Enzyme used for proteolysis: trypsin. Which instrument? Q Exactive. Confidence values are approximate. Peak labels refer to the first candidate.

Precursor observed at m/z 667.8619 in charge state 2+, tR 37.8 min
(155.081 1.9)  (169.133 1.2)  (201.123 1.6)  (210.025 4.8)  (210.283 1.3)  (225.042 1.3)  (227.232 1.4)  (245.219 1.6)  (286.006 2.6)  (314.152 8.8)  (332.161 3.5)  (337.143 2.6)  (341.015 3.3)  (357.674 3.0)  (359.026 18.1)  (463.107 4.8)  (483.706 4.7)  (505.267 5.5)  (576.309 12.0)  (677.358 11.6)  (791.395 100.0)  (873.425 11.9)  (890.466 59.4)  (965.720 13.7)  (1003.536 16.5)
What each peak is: 505.27 [y5], 576.31 [y6], 677.36 [y7], 791.40 [y8], 890.47 [y9], 1003.54 [y10], 201.12 [b2], 332.16 [b3], 873.43 [y9-NH3], 314.15 [b3-H2O]
Top hit: ISMLVNTAGSVSR (prob. 0.99)
Modified residues: none
Formula: C55H99N17O19S
Precursor error: +5.1 ppm
Precursor neutral mass: 1333.709 Da